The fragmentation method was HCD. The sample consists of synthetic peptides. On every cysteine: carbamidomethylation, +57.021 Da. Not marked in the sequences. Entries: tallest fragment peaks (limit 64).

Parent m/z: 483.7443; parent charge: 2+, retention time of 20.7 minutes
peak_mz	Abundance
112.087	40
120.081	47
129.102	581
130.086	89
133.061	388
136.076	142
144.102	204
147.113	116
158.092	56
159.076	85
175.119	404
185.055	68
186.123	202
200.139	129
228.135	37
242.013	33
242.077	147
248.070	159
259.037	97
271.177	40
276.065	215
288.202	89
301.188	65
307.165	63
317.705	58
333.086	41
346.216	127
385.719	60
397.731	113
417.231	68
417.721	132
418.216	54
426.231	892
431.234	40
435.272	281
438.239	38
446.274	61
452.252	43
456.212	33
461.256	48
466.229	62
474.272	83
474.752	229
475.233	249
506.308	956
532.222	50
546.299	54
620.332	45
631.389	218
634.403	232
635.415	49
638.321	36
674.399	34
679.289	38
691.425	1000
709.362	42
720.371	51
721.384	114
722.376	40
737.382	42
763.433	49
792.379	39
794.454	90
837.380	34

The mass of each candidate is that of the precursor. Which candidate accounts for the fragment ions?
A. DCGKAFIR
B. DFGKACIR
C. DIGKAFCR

Candidate A, DCGKAFIR.

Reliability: 99%
Peak annotations: {"112.087": "imm(R-NH3)", "120.081": "imm(F)", "158.092": "y1-NH3", "175.119": "y1", "186.123": "int GK", "200.139": "int KA", "248.070": "a2", "271.177": "y2-NH3", "276.065": "b2", "288.202": "y2", "317.705": "y5²⁺", "333.086": "b3", "346.216": "y6²⁺", "417.721": "y7-NH3²⁺", "426.231": "y7²⁺", "435.272": "y3", "475.233": "prec-NH3²⁺", "506.308": "y4", "532.222": "b5", "634.403": "y5", "674.399": "y6-NH3", "679.289": "b6", "691.425": "y6"}